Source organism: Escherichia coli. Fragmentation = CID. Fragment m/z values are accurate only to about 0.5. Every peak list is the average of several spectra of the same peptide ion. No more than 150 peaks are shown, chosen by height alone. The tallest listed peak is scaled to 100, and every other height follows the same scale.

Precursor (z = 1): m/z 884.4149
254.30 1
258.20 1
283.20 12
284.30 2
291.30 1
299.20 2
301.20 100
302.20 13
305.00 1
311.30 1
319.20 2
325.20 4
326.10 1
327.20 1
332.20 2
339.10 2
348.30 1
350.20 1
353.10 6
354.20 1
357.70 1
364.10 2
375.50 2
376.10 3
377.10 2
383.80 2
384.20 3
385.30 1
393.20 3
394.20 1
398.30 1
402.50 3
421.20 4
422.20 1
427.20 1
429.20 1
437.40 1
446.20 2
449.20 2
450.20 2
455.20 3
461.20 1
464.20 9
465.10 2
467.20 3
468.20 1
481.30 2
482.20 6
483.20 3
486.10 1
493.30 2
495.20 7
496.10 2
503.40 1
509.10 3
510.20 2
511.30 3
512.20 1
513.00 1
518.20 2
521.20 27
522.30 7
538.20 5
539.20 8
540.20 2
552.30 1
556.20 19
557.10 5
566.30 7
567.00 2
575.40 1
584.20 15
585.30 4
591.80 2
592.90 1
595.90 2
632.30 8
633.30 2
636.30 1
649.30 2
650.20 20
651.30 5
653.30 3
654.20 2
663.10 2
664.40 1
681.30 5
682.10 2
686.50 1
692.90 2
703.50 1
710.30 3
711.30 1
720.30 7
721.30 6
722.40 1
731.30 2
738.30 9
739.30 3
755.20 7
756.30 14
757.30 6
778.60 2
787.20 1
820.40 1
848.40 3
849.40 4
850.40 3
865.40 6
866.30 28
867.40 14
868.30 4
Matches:
- YAEGYPGK 0.99
Formula: C41H57N9O13
Monoisotopic mass: 883.4076 Da
Explained intensity: 48%
Species: Escherichia coli
Identified fragments:
m/z 301.20: y3 +PGK
m/z 464.20: y4 +Y
m/z 521.20: y5 +G
m/z 650.20: y6 +E
m/z 584.20: b5
m/z 738.30: b7 +PG
m/z 283.20: y3-H2O
m/z 556.20: a5
m/z 866.30: p-H2O
m/z 465.10: y4 iso1
m/z 522.30: y5 iso1
m/z 585.30: b5 iso1
m/z 651.30: y6 iso1
m/z 739.30: b7 iso1